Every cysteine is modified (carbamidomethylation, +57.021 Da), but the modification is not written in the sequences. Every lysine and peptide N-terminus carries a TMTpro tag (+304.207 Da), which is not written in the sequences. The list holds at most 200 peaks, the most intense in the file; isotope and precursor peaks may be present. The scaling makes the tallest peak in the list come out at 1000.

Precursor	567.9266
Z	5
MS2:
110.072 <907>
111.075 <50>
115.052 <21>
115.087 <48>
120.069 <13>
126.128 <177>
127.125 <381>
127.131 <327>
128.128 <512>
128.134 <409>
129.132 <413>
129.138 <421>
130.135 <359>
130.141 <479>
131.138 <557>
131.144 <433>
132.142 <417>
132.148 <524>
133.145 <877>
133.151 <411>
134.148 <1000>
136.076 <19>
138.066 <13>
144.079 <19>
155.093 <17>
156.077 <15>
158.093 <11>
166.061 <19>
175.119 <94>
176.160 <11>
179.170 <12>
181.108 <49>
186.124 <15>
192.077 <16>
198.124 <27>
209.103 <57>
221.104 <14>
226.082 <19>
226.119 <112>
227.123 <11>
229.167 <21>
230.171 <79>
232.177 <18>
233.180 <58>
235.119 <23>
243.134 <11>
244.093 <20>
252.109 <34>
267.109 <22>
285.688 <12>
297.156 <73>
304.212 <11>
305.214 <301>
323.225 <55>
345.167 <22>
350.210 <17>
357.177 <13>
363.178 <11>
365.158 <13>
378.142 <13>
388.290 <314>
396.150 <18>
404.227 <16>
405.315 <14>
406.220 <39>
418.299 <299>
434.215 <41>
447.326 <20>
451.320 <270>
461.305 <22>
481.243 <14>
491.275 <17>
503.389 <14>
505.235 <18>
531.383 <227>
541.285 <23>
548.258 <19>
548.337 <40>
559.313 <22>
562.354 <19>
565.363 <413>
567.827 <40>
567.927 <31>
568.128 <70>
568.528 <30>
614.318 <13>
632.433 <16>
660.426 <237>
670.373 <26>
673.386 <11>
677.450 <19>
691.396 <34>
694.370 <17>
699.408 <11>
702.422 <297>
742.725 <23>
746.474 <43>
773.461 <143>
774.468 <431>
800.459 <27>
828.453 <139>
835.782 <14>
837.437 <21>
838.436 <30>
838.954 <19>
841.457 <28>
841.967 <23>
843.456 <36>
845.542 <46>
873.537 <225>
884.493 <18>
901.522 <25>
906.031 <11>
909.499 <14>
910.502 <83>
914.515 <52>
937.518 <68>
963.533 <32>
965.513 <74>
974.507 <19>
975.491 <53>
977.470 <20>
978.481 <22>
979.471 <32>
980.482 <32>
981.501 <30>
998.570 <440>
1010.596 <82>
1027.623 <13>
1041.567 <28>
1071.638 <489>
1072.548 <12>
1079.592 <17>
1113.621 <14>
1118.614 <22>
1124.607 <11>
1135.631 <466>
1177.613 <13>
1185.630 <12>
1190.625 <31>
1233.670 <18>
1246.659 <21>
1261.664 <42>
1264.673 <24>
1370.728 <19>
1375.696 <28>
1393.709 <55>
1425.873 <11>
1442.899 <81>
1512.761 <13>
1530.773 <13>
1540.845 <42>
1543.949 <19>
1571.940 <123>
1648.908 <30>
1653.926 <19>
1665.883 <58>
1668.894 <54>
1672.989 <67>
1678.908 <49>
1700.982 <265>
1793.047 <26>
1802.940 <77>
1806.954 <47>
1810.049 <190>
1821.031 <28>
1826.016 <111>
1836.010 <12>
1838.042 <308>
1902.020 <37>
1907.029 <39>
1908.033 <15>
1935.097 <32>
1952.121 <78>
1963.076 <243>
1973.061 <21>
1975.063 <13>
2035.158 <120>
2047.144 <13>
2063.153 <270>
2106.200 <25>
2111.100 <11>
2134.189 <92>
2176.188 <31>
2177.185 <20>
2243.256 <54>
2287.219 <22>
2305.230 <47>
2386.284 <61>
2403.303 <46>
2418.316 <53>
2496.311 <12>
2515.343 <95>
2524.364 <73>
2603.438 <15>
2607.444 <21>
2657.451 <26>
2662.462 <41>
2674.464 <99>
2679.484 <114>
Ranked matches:
- LIENVHKEEHPQAHNK - 99%
Chemical formula: C107[13C]21H206N30[15N]6O35 | Backbone bonds with an ion: 15 of 15 | Taxon: Python bivittatus | Measured neutral mass: 2834.597 Da | Order not fixed by the main ion series: none
Fragment matches:
110.072,imm(H)
111.075,imm(H) M+1
126.128,tag reporter
127.125,tag reporter
127.131,tag reporter
128.128,tag reporter
128.134,tag reporter
129.132,tag reporter
129.138,tag reporter
130.135,tag reporter
130.141,tag reporter
131.138,tag reporter
131.144,tag reporter
132.142,tag reporter
132.148,tag reporter
133.145,tag reporter
133.151,tag reporter
134.148,tag reporter
181.108,internal-AH-CO
198.124,internal-PQ-CO
209.103,internal-AH
226.082,internal-EN-H2O
226.119,internal-PQ
227.123,internal-PQ M+1
235.119,internal-HP
243.134,internal-IE
244.093,internal-EN
252.109,internal-HN
267.109,internal-EH
297.156,internal-PQA
305.214,cleaved tag
357.177,internal-IEN
363.178,internal-HPQ
378.142,internal-EEH-H2O
396.150,internal-EEH
418.299,b1+
434.215,internal-HPQA
451.320,y1+
491.275,y6-NH3++
503.389,a2+
531.383,b2+
548.258,internal-PQAHN
548.337,y2-NH3+
562.354,internal-KE
565.363,y2+
567.927,parent^5
568.128,parent^5 M+1
632.433,a3+
660.426,b3+
673.386,internal-KEE-H2O
691.396,internal-KEE
699.408,internal-HKE
702.422,y3+
746.474,a4+
773.461,y4+
774.468,b4+
828.453,internal-HKEE
845.542,a5+
873.537,b5+
884.493,y5-NH3+
901.522,y5+
998.570,y6+
1010.596,b6+
1079.592,y13-H2O++
1135.631,y7+
1246.659,y8-H2O+
1264.673,y8+
1375.696,y9-H2O+
1393.709,y9+
1425.873,b7-NH3+
1442.899,b7+
1543.949,a8+
1571.940,b8+
1672.989,a9+
1700.982,b9+
1810.049,a10+
1821.031,b10-NH3+
1826.016,y10+
1838.042,b10+
1935.097,b11+
1963.076,y11+
2035.158,a12+
2063.153,b12+
2106.200,a13+
2134.189,b13+
2176.188,y13+
2177.185,y13+ M+1
2287.219,y14-H2O+
2305.230,y14+
2418.316,y15+

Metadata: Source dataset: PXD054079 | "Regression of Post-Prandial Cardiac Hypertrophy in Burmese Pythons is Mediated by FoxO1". This sample is of Python bivittatus origin. Sample details: material: heart ventricle tissue; mixed: pooled feeding timepoints (TMT multiplex). The protease used was trypsin. The measurements were made on Q Exactive HF-X. Charge deconvolution was applied to those fragments whose charge was readable.